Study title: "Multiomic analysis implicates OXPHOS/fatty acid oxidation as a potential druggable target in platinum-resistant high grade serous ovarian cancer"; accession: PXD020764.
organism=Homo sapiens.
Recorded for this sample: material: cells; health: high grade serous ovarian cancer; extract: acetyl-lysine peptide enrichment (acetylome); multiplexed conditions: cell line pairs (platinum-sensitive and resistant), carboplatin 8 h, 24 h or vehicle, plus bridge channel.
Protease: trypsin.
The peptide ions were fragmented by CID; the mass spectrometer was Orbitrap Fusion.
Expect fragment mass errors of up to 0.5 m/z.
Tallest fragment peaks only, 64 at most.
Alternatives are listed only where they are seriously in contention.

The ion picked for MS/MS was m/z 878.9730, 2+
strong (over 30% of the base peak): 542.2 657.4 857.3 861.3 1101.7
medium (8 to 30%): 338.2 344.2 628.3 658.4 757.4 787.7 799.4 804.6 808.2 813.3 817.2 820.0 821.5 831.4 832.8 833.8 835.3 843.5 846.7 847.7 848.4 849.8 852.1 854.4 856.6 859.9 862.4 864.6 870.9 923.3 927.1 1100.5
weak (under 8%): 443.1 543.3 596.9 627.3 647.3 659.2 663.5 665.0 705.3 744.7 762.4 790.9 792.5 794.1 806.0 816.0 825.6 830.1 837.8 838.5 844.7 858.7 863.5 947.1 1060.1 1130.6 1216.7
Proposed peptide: [+229.1629]-NVVDSSQK[+42.0106]PTPSAR (probable, 90%)
Precursor mass error: -0.2 ppm
Intensity explained: 18%
Backbone bonds with an ion: 6 of 13
From protein: Histone-lysine N-methyltransferase 2A (KMT2A, Q03164)
Species: Homo sapiens
Matched peaks:
628.3 y6+
1100.5 y10+
344.2 b1+
443.1 b2+
542.2 b3+
657.4 b4+
831.4 b6+
813.3 b6-H2O+
543.3 b3+ M+1
658.4 b4+ M+1